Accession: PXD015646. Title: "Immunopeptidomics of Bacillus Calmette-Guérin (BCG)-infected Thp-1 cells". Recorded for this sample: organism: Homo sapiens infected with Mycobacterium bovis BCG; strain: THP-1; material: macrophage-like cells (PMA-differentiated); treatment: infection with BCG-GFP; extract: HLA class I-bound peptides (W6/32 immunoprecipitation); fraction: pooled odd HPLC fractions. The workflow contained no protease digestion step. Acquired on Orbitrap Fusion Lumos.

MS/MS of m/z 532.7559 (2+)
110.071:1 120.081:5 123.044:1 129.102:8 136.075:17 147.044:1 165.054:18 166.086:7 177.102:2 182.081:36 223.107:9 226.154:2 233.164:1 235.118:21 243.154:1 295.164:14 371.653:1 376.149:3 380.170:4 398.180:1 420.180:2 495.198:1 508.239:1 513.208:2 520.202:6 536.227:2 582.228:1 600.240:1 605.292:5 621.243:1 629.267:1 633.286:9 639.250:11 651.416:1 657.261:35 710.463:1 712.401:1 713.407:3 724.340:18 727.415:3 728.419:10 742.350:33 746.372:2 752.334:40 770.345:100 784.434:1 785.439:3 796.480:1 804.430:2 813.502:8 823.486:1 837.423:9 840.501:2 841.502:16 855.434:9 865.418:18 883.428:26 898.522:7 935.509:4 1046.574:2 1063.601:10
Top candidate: HPYDSGIIY
Chance of being right: 0.99
Mods: none; Elemental formula: C50H69N11O15; Monoisotopic mass: 1063.4975 Da; Error: -0.2 ppm; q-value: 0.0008; From protein: RecQ-like DNA helicase BLM (BLM, P54132); Residues the ladder does not order: H1-P2
Interpreted peaks:
110.071 imm(H)
136.075 imm(Y)
182.081 y1
235.118 b2
295.164 y2
376.149 internal PYD
380.170 b3-H2O
398.180 b3
495.198 b4-H2O
513.208 b4
520.202 internal PYDSG
582.228 b5-H2O
600.240 b5
629.267 a6
633.286 internal PYDSGI
639.250 b6-H2O
657.261 b6
742.350 a7
752.334 b7-H2O
770.345 b7
855.434 a8
865.418 b8-H2O
883.428 b8